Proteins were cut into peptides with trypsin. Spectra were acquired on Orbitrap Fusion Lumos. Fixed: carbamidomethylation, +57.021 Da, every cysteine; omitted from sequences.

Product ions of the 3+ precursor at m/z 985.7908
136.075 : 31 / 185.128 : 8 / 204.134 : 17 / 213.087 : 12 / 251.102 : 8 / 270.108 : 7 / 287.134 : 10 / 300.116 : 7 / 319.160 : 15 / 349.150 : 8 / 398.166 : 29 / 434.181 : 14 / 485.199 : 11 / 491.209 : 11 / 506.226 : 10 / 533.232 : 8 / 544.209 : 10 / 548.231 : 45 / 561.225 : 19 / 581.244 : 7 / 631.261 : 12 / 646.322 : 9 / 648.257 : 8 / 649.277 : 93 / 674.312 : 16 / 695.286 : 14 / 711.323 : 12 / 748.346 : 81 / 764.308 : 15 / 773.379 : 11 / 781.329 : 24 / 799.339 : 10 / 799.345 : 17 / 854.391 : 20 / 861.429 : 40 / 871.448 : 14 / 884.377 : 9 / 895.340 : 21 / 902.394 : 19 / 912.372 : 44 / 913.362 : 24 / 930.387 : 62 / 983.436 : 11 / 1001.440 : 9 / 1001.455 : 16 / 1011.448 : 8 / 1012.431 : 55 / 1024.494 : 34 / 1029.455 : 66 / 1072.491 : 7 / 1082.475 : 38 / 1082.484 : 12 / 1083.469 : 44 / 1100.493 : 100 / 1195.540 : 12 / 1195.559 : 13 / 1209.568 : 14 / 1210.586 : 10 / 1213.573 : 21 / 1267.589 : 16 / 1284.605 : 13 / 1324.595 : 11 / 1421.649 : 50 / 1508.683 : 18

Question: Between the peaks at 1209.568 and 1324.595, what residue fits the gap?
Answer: The residue mass of aspartate (D) is 115.027, which matches the gap of 115.027.

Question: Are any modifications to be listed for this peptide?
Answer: No, nothing to report.

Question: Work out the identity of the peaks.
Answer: 204.134 y2 +GK; 319.160 y3 +D; 491.209 y5 +GD; 548.231 y6 +G; 649.277 y7 +T; 748.346 y8 +V; 861.429 y9 +I; 1024.494 y10 +Y; 1209.568 y12 +GQ; 1324.595 y13 +D; 1421.649 y14 +P; 711.323 y14 2+; 1508.683 y15 +S; 799.345 b7; 930.387 b8 +M; 1029.455 b9 +V; 1100.493 b10 +A; 1213.573 b11 +L; 1284.605 b12 +A; 631.261 y7-H2O; 581.244 b5-NH3; 695.286 b6-NH3; 781.329 b7-H2O; 912.372 b8-H2O; 913.362 b8-NH3; 1011.448 b9-H2O; 1012.431 b9-NH3; 506.226 b9-H2O 2+; 1082.484 b10-H2O; 1083.469 b10-NH3; 1195.559 b11-H2O; 1267.589 b12-NH3; 902.394 a8; 1001.455 a9; 1072.491 a10; 185.128 int. AL; 213.087 int. PD; 251.102 int. YS; 270.108 int. PDG; 300.116 int. SPD; 349.150 int. FNS; 398.166 int. PDGQ; 561.225 int. PDGQY; 674.312 int. PDGQYI; 136.075 immonium Y

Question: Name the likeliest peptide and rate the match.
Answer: QQGHFNSMVALAYSPDGQYIVTGGDDGK, 99%

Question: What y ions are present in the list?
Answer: y2, y3, y5, y6, y7, y8, y9, y10, y12, y13, y14 and y15.

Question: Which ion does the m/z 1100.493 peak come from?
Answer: The peak at m/z 1100.493 is assigned to b10, which represents the first 10 residues (QQGHFNSMVA), charge 1+.

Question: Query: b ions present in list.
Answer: b7, b8, b9, b10, b11 and b12.

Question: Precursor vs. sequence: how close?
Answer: From the calculated m/z, 985.7908, an error of 0.0 ppm follows.